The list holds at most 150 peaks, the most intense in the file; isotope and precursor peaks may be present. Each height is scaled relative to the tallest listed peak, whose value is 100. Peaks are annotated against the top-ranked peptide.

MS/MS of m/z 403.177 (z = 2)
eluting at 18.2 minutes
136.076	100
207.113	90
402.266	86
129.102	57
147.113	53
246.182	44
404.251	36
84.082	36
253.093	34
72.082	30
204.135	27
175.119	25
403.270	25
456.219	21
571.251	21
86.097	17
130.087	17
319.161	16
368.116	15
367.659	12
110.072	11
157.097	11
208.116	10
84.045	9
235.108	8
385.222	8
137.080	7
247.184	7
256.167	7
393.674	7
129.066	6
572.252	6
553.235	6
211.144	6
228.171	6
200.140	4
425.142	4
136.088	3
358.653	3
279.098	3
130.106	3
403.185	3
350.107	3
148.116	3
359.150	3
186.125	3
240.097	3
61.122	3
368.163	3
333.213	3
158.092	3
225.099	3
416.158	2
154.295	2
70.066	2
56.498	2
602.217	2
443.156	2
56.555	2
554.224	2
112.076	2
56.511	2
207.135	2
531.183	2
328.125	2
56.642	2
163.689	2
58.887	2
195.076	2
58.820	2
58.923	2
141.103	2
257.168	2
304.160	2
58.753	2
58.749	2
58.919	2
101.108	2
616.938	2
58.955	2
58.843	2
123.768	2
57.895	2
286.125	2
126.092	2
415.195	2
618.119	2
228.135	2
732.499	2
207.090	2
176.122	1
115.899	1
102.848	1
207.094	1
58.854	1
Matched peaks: Imm-K-NH3 (84.082); Imm-K (101.108); Imm-H (110.072); y1-H2O (129.102); y1-NH3 (130.087); y1-H2O iso1 (130.106); Imm-Y (136.076); Imm-Y iso1 (137.080); y1 (147.113); y1 iso1 (148.116); y2-H2O (186.125); y2 (204.135); a2 (207.113); a2 iso1 (208.116); int(DH-CO) (225.099); b2 (235.108); int(DH) (253.093); int(YD) (279.098); y5++ (286.125); y3 (319.161); y6-H2O++ (358.653); y6-NH3++ (359.150); y6++ (367.659); y6++ iso1 (368.163); int(YDH) (416.158); int(DHDG) (425.142); y4 (456.219); int(YDHD) (531.183); y5-H2O (553.235); y5-NH3 (554.224); y5 (571.251); y5 iso1 (572.252); b5 (602.217)
Interpretation: AYDHDGK - 99%
PTMs: none; Chemical formula: C34H48N10O13; Theoretical neutral mass: 804.3402 Da; Share of listed intensity explained: 57%; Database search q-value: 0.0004; Protein match: NADH dehydrogenase [ubiquinone] 1 alpha subcomplex assembly factor 3 (NdufAF3, Q9W1H9); Location: 37-43; Organism: Drosophila melanogaster

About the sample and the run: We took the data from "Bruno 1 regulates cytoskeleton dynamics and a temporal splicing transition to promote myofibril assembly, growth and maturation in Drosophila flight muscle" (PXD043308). The sample comes from Drosophila melanogaster. Conditions of this sample: material: flight muscle. Peptides were produced with trypsin as the protease. Mass spectrometer: Q Exactive HF. Fragmentation method: HCD.